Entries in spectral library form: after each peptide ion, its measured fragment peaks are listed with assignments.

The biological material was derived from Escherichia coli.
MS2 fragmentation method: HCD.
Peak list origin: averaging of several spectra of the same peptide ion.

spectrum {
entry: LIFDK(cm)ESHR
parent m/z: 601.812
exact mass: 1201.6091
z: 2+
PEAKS
m=84.045;h=2 (immonium E-18)
m=84.081;h=12
m=86.097;h=87 (immonium L/I)
m=86.101;h=1
m=92.045;h=1
m=97.420;h=3
m=101.071;h=3
m=102.055;h=2 (immonium E)
m=108.378;h=1
m=108.386;h=4
m=108.497;h=1
m=110.072;h=5 (immonium H)
m=112.087;h=2 (immonium R-17)
m=120.081;h=19 (immonium F)
m=129.102;h=20
m=130.086;h=4
m=136.075;h=4
m=141.102;h=4
m=143.118;h=6
m=147.113;h=7
m=158.093;h=2 (y_1-17)
m=169.097;h=4
m=171.113;h=5
m=175.119;h=30 (y_1)
m=186.123;h=6
m=187.071;h=2
m=197.129;h=2
m=199.166;h=1
m=199.180;h=100 (a_2)
m=201.088;h=2
m=204.133;h=3
m=214.156;h=2
m=218.150;h=2
m=227.175;h=34 (b_2)
m=228.135;h=2
m=233.164;h=4
m=235.108;h=2
m=242.150;h=4
m=244.131;h=2
m=244.166;h=2
m=263.103;h=2
m=284.124;h=3
m=285.157;h=2
m=312.177;h=6 (y_2)
m=317.220;h=2
m=334.677;h=1
m=357.188;h=17
m=372.197;h=2
m=374.243;h=2 (b_3)
m=376.187;h=2 (int IFD)
m=392.192;h=2
m=399.209;h=15 (y_3)
m=414.701;h=12
m=465.724;h=8
m=479.232;h=7
m=488.236;h=74
m=489.232;h=4
m=493.224;h=2
m=501.609;h=2
m=515.267;h=3
m=522.269;h=4
m=528.252;h=17 (y_4)
m=535.770;h=2
m=544.778;h=31
m=549.769;h=2
m=551.778;h=2
m=577.262;h=2
m=578.809;h=5
m=579.321;h=3
m=585.275;h=2
m=592.327;h=4
m=592.807;h=4 (precursor-18(2+))
m=613.361;h=2
m=713.368;h=30
m=717.365;h=2
m=743.401;h=2
m=783.362;h=2
m=790.403;h=1
m=798.416;h=2
m=801.352;h=2
m=807.421;h=2
m=811.374;h=3 (y_6-18)
m=816.426;h=2
m=816.938;h=1
m=828.394;h=29
m=830.433;h=2
m=861.426;h=2
m=915.435;h=2
m=930.438;h=2
m=932.463;h=2
m=957.451;h=4
m=958.441;h=6 (y_7-18)
m=960.512;h=2
m=974.455;h=3
m=975.464;h=86
m=999.522;h=2
m=1088.542;h=4
}
Match confidence: 99%

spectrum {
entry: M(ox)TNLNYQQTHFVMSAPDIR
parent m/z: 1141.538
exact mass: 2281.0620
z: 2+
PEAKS
m=101.071;h=3 (immonium Q)
m=110.071;h=6 (immonium H)
m=113.035;h=3
m=120.081;h=2 (immonium F)
m=129.066;h=8
m=129.103;h=2
m=136.076;h=4 (immonium Y)
m=158.091;h=1 (y_1-17)
m=171.076;h=5
m=172.071;h=4
m=175.119;h=10 (y_1)
m=178.333;h=1
m=181.061;h=3
m=181.096;h=1
m=183.112;h=1
m=188.103;h=4
m=198.088;h=2
m=199.071;h=3
m=200.139;h=3
m=213.086;h=2
m=216.098;h=35
m=223.154;h=1
m=239.113;h=2
m=250.118;h=2
m=251.149;h=1
m=257.125;h=1
m=266.148;h=1
m=271.175;h=3 (y_2-17)
m=278.112;h=1
m=284.159;h=2
m=288.202;h=44 (y_2)
m=292.129;h=2
m=303.146;h=1
m=329.182;h=3 (int TNL)
m=381.175;h=3
m=391.195;h=1 (int LNY)
m=406.171;h=2 (int NYQ)
m=426.176;h=5
m=483.255;h=2 (y_4-17)
m=500.283;h=6 (y_4)
m=571.322;h=3 (y_5)
m=586.794;h=1 (y_10(2+))
m=587.299;h=2 (y_10(2+)+i)
m=589.259;h=1
m=658.354;h=7 (y_6)
m=660.349;h=1
m=692.842;h=2 (y_12-17(2+))
m=701.848;h=1
m=713.370;h=100
m=756.373;h=1 (y_13-18(2+))
m=756.874;h=3 (y_13-17(2+))
m=757.370;h=4 (y_13-17(2+)+i)
m=765.875;h=1
m=772.343;h=1
m=789.391;h=11 (y_7)
m=805.357;h=1
m=846.906;h=1 (y_14(2+))
m=847.412;h=4
m=886.402;h=1
m=887.406;h=2
m=888.460;h=8 (y_8)
m=891.446;h=1
m=895.916;h=2
m=903.928;h=1 (y_15(2+))
m=904.431;h=6
m=909.915;h=1
m=919.402;h=1
m=951.969;h=1 (y_16-17(2+))
m=952.459;h=1 (y_16-17(2+)+i)
m=960.975;h=4
m=1018.475;h=1
m=1023.473;h=1
m=1035.527;h=7 (y_9)
m=1036.528;h=8 (y_9+i)
m=1172.587;h=4 (y_10)
m=1173.593;h=6
m=1175.568;h=1
m=1273.632;h=2 (y_11)
m=1274.639;h=5
m=1401.669;h=1
m=1402.700;h=3
m=1403.676;h=1
}
Match confidence: 99%

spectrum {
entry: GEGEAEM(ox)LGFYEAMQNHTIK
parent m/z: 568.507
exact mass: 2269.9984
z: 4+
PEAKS
m=213.159;h=11
m=217.137;h=9
m=226.081;h=6 (b_3-18)
m=233.095;h=4
m=233.128;h=4
m=234.123;h=11
m=243.109;h=20
m=244.093;h=37 (b_3)
m=258.108;h=27 (int GEA)
m=260.106;h=22
m=260.197;h=23 (y_2)
m=261.090;h=6
m=262.118;h=10
m=263.139;h=23
m=271.092;h=4
m=284.196;h=5
m=293.112;h=9
m=298.103;h=11
m=301.784;h=30
m=302.153;h=6
m=310.103;h=6
m=323.135;h=6
m=327.129;h=8
m=329.127;h=11
m=332.127;h=19 (int EAM)
m=333.155;h=6
m=342.177;h=6
m=342.202;h=14
m=345.139;h=12 (a_4)
m=355.124;h=9 (b_4-18)
m=357.122;h=7
m=361.244;h=10 (y_3)
m=362.181;h=5
m=368.161;h=4 (int GFY)
m=369.140;h=9
m=370.245;h=5
m=371.228;h=4
m=373.134;h=10 (b_4)
m=374.149;h=19 (int MQN)
m=375.202;h=6
m=388.255;h=10
m=390.176;h=9
m=413.185;h=4
m=421.226;h=4
m=426.161;h=4 (b_5-18)
m=428.192;h=10
m=441.245;h=4
m=445.215;h=4
m=458.239;h=6
m=476.196;h=21
m=485.271;h=4
m=486.234;h=4
m=493.222;h=11
m=498.220;h=5
m=498.302;h=13 (y_4)
m=502.298;h=52
m=503.261;h=5
m=504.191;h=21
m=518.192;h=7
m=521.217;h=22
m=584.339;h=3
m=589.279;h=15
m=601.366;h=53
m=606.306;h=4
m=612.345;h=15 (y_5)
m=617.274;h=15
m=617.795;h=4 (y_10(2+))
m=634.301;h=9
m=649.302;h=4
m=700.435;h=72
m=719.841;h=10 (y_12(2+))
m=723.378;h=4 (y_6-17)
m=724.433;h=5
m=740.404;h=16 (y_6)
m=752.444;h=12
m=776.385;h=9 (y_13(2+))
m=787.381;h=11
m=804.404;h=9
m=841.903;h=8
m=870.540;h=100
m=871.443;h=24 (y_7)
m=886.451;h=6
m=903.472;h=6
m=941.946;h=4
m=942.483;h=35 (y_8)
m=983.624;h=74
m=1002.535;h=4
m=1003.414;h=5
m=1004.551;h=8
m=1030.534;h=8
m=1054.501;h=4 (y_9-17)
m=1071.526;h=33 (y_9)
m=1130.692;h=32
m=1234.588;h=41 (y_10)
m=1244.744;h=11
m=1293.601;h=5
m=1381.658;h=14 (y_11)
m=1421.648;h=3 (y_12-17)
m=1438.676;h=39 (y_12)
m=1551.755;h=9 (y_13)
}
Match confidence: 99%

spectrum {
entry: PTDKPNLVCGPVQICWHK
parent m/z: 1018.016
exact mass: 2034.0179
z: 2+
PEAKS
m=110.071;h=16 (immonium H)
m=113.053;h=10
m=113.109;h=6
m=113.165;h=3
m=129.102;h=59 (y_1-18)
m=147.112;h=5 (y_1)
m=156.077;h=5
m=159.091;h=3 (immonium W)
m=171.113;h=12 (a_2)
m=174.160;h=8
m=176.972;h=5
m=181.096;h=3 (b_2-18)
m=199.107;h=14 (b_2)
m=209.091;h=3
m=212.103;h=5
m=226.118;h=23
m=244.129;h=37
m=254.363;h=2
m=266.161;h=10 (y_2-18)
m=284.171;h=24 (y_2)
m=296.122;h=15 (b_3-18)
m=311.135;h=4
m=314.134;h=41 (b_3)
m=324.145;h=5
m=327.165;h=8 (int TDK-18)
m=345.176;h=13 (int TDK)
m=355.161;h=4
m=424.212;h=6
m=442.229;h=65 (b_4)
m=470.250;h=11 (y_3)
m=539.280;h=6 (b_5)
m=552.350;h=3
m=653.326;h=6 (b_6)
m=738.412;h=3 (a_7)
m=749.389;h=3 (b_7-17)
m=766.409;h=13 (b_7)
m=782.885;h=3
m=787.886;h=3
m=796.398;h=7
m=796.897;h=16
m=837.492;h=3 (a_8)
m=848.452;h=3 (b_8-17)
m=851.936;h=4
m=852.433;h=6
m=860.445;h=12
m=860.944;h=30
m=865.478;h=20 (b_8)
m=917.955;h=3
m=918.459;h=11
m=921.946;h=3
m=930.460;h=9
m=934.498;h=4
m=935.488;h=5
m=935.950;h=3 (b_17-18(2+))
m=944.455;h=17
m=951.959;h=3
m=952.965;h=7
m=953.462;h=17
m=959.971;h=4
m=960.473;h=6
m=964.974;h=3
m=968.479;h=4 (b_9)
m=968.983;h=9
m=973.977;h=7
m=986.474;h=3
m=994.483;h=4
m=995.000;h=6
m=999.495;h=5
m=1000.487;h=5
m=1003.510;h=7
m=1008.503;h=34
m=1099.515;h=7
m=1122.526;h=3
m=1150.529;h=3
m=1151.525;h=5
m=1168.538;h=31
m=1169.541;h=35
m=1267.608;h=15
m=1268.608;h=20
m=1380.689;h=6
m=1381.691;h=9
m=1445.678;h=4
m=1446.686;h=7
m=1463.695;h=4
m=1464.693;h=5
m=1478.706;h=3
m=1494.741;h=6
m=1495.735;h=9
m=1563.767;h=4
m=1564.771;h=7
m=1574.772;h=9
m=1591.789;h=50
m=1592.788;h=100
m=1750.848;h=8
}
Match confidence: 99%